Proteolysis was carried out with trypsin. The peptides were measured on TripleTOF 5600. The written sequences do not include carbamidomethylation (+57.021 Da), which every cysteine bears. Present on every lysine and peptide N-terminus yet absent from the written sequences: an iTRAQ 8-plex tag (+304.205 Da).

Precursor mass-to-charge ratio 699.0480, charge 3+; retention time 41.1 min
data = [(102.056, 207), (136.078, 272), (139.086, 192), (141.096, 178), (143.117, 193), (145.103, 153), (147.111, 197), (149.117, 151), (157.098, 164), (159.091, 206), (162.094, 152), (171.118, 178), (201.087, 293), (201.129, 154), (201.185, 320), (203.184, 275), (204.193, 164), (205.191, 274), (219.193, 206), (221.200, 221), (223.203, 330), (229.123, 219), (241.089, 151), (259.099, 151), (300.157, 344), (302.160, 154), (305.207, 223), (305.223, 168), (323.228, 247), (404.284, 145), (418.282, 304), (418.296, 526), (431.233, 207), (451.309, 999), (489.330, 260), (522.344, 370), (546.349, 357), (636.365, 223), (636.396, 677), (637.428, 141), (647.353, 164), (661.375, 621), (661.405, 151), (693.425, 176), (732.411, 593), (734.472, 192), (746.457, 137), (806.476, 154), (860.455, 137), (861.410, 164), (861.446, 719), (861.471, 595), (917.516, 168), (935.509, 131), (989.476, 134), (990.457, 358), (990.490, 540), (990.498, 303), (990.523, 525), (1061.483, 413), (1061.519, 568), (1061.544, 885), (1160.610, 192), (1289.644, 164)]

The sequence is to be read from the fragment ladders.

A precursor at m/z 699.0480 with charge 3+ means a neutral mass of 2094.122 Da.

b series from the N-terminal end, starting value H+ (1.007):
b1 418.296: +417.289 = L/I with the terminal +304.21
b2 546.349: +128.053 = Q
b3 661.375: +115.026 = D
b4 732.411: +71.036 = A
b5 861.471: +129.060 = E
b6 990.498: +129.027 = E
b7 1061.544: +71.046 = A
b8 1160.610: +99.066 = V
b9 1289.644: +129.034 = E
Step from the last b ion to MH+ less water: 787.47 = a gap that this step does not resolve

That gives LQDAEEAVE[gap 787.47]; these steps do not settle the rest. L stands for leucine or isoleucine, which have the same mass.

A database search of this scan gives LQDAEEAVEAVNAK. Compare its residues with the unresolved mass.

787.47 = AVNAK(+304.21) (calculated 787.486)
Peptide mass: 2094.142 Da (calculated).

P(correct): 0.99
Labelled peaks:
- 102.056: Imm-E
- 418.296: b1
- 546.349: b2
- 636.396: y3
- 661.375: b3
- 732.411: b4
- 861.471: b5
- 990.498: b6
- 1061.544: b7
- 1160.610: b8
- 1289.644: b9